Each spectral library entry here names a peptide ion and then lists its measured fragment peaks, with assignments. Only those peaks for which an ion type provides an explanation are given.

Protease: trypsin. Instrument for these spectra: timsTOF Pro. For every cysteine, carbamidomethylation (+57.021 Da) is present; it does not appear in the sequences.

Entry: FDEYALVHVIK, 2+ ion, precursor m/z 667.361
235.107 (12) [a2]
237.133 (6) [VH internal]
260.193 (5) [y2]
263.101 (19) [b2]
265.116 (6) [EY-CO internal]
293.112 (5) [EY internal]
350.215 (10) [LVH internal]
359.264 (7) [y3]
374.134 (8) [b3-H2O]
392.143 (39) [b3]
408.137 (13) [DEY internal]
421.255 (26) [ALVH internal]
447.255 (3) [YALV internal]
449.284 (20) [LVHV internal]
479.175 (8) [DEYA internal]
496.322 (53) [y4]
527.213 (6) [a4]
527.302 (5) [y9-H2O(2+)]
527.804 (5) [y9-H2O(2+) isotope]
555.209 (7) [b4]
593.824 (10) [y10(2+)]
595.388 (38) [y5]
598.247 (8) [a5]
626.242 (11) [b5]
708.473 (67) [y6]
739.328 (5) [b6]
779.510 (100) [y7]
942.574 (53) [y8]
975.455 (8) [b8]
1053.598 (4) [y9-H2O]
1071.617 (34) [y9]
1186.645 (27) [y10]
1333.715 (10) [precursor]
Confidence: high, 99%

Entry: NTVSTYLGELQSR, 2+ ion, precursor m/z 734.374
297.155 (5) [b3-H2O]
315.165 (6) [b3]
390.208 (10) [y3]
402.195 (9) [b4]
485.232 (13) [b5-H2O]
503.291 (17) [y4]
632.331 (6) [y5]
648.294 (6) [b6-H2O]
668.350 (5) [y12-H2O(2+)]
689.355 (100) [y6]
725.369 (5) [precursor-H2O(2+)]
761.380 (6) [b7-H2O]
779.390 (7) [b7]
785.411 (4) [y7-NH3]
802.438 (83) [y7]
965.500 (44) [y8]
1066.545 (29) [y9]
1135.577 (3) [y10-H2O]
1153.583 (97) [y10]
1252.644 (35) [y11]
Confidence: high, 99%

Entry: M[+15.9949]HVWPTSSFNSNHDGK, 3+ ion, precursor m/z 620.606
319.156 (8) [y3]
356.172 (9) [a3]
373.168 (10) [PTSS internal]
384.167 (37) [b3]
456.217 (42) [y4]
506.248 (19) [b4-CH4SO]
542.253 (13) [a4]
570.243 (100) [b4]
634.278 (16) [PTSSFN internal]
645.786 (18) [b11(2+)]
657.290 (22) [y6]
753.312 (40) [y7-H2O]
768.349 (9) [b6]
771.335 (87) [y7]
918.403 (24) [y8]
924.397 (25) [b8-H2O]
1005.432 (11) [y9]
1092.474 (22) [y10]
1476.647 (17) [y13]
Confidence: high, 99%

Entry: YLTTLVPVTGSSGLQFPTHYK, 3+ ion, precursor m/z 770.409
249.157 (6) [a2]
277.155 (3) [b2]
298.175 (6) [PVT internal]
360.190 (2) [b3-H2O]
461.236 (6) [b4-H2O]
479.251 (4) [b4]
564.335 (5) [a5]
574.319 (5) [b5-H2O]
592.328 (6) [b5]
627.317 (2) [y5-H2O]
645.333 (17) [y5]
673.389 (8) [b6-H2O]
691.401 (2) [b6]
711.852 (10) [y13(2+)]
792.404 (11) [y6]
903.435 (3) [y7-NH3]
920.456 (5) [y7]
1090.563 (4) [y9]
1321.658 (5) [y12]
1422.701 (4) [y13]
1521.767 (4) [y14]
1600.797 (7) [y15-H2O]
1618.818 (100) [y15]
1699.879 (3) [y16-H2O]
1717.888 (26) [y16]
1830.960 (5) [y17]
1932.025 (6) [y18]
2033.063 (21) [y19]
Confidence: high, 99%